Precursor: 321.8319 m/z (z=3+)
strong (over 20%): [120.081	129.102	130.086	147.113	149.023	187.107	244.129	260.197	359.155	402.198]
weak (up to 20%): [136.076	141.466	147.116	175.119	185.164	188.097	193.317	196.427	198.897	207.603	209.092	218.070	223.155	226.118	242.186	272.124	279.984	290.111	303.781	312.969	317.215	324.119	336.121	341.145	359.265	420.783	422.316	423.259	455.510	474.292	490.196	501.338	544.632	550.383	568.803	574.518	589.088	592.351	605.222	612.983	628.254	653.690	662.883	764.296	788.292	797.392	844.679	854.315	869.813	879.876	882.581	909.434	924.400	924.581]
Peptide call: DKDMDVLK
Posterior probability: 99%
Formula: C40H70N10O15S
Theoretical neutral mass: 962.4743 Da
Cleavages seen: 6 of 7
Protein: Uncharacterized protein (CHLRE_09g416350v5, A8J513)
Position in protein: 123-130
Measured neutral mass: 962.474 Da
Fragment matches:
ion	m/z
y1-H2O	129.102
y1-NH3	130.086
y1	147.113
b2-H2O	226.118
y2-H2O	242.186
b2	244.129
y2	260.197
b3-H2O	341.145
b3	359.155
y3	359.265
y4	474.292
b4	490.196
b5	605.222

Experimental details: Organism: Chlamydomonas reinhardtii. Sample conditions: material: soluble secretome of mating gametes; extract: SDS-PAGE gel slice, tryptic digest. The proteins had been digested by trypsin. Instrument for these spectra: Orbitrap Fusion.